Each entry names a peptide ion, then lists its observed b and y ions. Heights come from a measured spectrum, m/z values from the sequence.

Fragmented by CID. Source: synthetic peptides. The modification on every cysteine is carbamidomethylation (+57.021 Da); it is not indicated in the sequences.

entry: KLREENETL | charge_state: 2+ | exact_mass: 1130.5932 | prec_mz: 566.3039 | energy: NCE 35
Mass,relative abundance (%),assignment
500.757,100,b8^2
450.233,30,b7^2
899.458,17,b7
233.150,10,y2
656.373,9,b5
1003.505,7,y8
770.416,6,b6
527.330,5,b4
890.421,5,y7
398.287,4,b3
385.711,3,b6^2
502.256,3,y8^2
476.235,2,y4
1000.506,1,b8
END

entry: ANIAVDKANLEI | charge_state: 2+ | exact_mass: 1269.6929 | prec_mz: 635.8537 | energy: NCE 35
Mass,relative abundance (%),assignment
570.306,100,b11^2
1010.563,44,b10
802.430,25,y7
901.499,21,y8
972.536,19,y9
469.277,16,b5
897.479,13,b9
505.785,12,b10^2
299.171,9,b3
370.208,9,b4
543.314,8,y10^2
261.145,7,y2
783.436,7,b8
1139.605,7,b11
584.304,6,b6
374.229,5,y3
712.399,5,b7
356.703,4,b7^2
488.271,4,y4
600.335,4,y11^2
687.404,4,y6
559.309,3,y5
1085.620,3,y10
186.087,2,b2
449.243,2,b9^2
END

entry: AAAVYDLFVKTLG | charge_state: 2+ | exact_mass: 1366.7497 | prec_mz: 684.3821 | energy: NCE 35
Mass,relative abundance (%),assignment
646.866,100,b12^2
1179.641,53,b11
950.498,41,b9
590.324,31,b11^2
418.266,25,y4
1078.593,24,b10
591.277,22,b6
1055.577,14,y9
517.334,12,y5
664.403,12,y6
851.430,12,b8
539.800,10,b10^2
290.171,8,y3
704.361,8,b7
892.514,8,y8
313.187,6,b4
476.250,4,b5
777.487,4,y7
END

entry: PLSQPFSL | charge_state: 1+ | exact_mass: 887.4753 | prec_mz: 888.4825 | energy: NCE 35
Mass,relative abundance (%),assignment
463.255,100,y4
426.235,80,b4
757.388,74,b7
670.356,24,b6
678.346,14,y6
591.314,13,y5
298.176,7,b3
523.287,6,b5
366.202,3,y3
791.430,3,y7
END

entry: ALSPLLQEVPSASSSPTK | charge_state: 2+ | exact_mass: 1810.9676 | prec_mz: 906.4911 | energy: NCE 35
Mass,relative abundance (%),assignment
770.914,100,y15^2
861.431,89,y9
951.551,36,b9
814.430,30,y16^2
1217.601,29,y12
960.500,22,y10
1089.542,20,y11
595.381,12,b6
723.440,9,b7
852.483,9,b8
1330.685,8,y13
606.309,6,y6
482.297,4,b5
764.378,3,y8
1206.673,3,b12
1540.822,3,y15
345.213,2,y3
519.277,2,y5
677.346,2,y7
1467.769,2,b15
432.245,1,y4
1048.604,1,b10
1135.636,1,b11
1293.705,1,b13
END